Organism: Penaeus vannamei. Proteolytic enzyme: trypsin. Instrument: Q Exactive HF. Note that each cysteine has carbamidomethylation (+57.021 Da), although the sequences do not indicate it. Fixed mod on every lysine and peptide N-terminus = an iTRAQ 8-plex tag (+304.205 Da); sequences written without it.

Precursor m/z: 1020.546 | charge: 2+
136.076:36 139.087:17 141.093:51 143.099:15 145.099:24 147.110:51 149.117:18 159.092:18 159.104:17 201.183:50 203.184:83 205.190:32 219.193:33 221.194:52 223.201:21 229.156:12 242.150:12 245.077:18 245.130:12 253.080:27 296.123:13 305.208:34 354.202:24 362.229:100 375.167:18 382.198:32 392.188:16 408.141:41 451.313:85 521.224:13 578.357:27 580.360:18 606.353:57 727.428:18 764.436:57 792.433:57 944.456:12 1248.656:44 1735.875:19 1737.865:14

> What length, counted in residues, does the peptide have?
Residues: 11.

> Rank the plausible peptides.
GPFWPYNFFEK [99%]

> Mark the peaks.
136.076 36 imm. Y
139.087 17 unassigned
141.093 51 unassigned
143.099 15 unassigned
145.099 24 unassigned
147.110 51 unassigned
149.117 18 unassigned
159.092 18 imm. W
159.104 17 unassigned
201.183 50 unassigned
203.184 83 unassigned
205.190 32 unassigned
219.193 33 unassigned
221.194 52 unassigned
223.201 21 unassigned
229.156 12 unassigned
242.150 12 unassigned
245.077 18 unassigned
245.130 12 unassigned
253.080 27 unassigned
296.123 13 unassigned
305.208 34 unassigned
354.202 24 unassigned
362.229 100 b1
375.167 18 PYN internal
382.198 32 unassigned
392.188 16 unassigned
408.141 41 unassigned
451.313 85 y1
521.224 13 unassigned
578.357 27 a3
580.360 18 y2
606.353 57 b3
727.428 18 y3
764.436 57 a4
792.433 57 b4
944.456 12 unassigned
1248.656 44 y7
1735.875 19 unassigned
1737.865 14 unassigned